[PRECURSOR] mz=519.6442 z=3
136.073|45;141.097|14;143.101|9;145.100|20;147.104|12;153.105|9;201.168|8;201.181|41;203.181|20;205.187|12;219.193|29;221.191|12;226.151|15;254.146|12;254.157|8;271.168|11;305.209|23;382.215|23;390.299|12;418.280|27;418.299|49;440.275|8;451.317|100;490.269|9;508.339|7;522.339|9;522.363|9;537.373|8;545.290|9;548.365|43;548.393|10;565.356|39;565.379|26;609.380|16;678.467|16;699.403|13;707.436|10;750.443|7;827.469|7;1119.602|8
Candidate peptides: {"(itraq8)-IFLEDSPK(itraq8)": "high"}
Molecular formula: C58[13C]14H117N15[15N]2O20; Calculated monoisotopic mass: 1555.9071 Da; Measured neutral mass: 1555.911 Da; Residues whose order the peaks leave open: L3-E4, D5-S6
Peak annotations: y1 +K(itraq8) 451.317, y2 +P 548.365, y4 +DS 750.443, b1 +(itraq8)-I 418.299, b2 +F 565.356, a1 390.299, a2 537.373, whole tag 305.209

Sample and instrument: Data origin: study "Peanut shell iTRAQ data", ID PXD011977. Biological source: Arachis hypogaea. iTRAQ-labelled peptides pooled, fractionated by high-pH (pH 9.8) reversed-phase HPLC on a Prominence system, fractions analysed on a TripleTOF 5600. Cleaved with trypsin. Source instrument: TripleTOF 5600.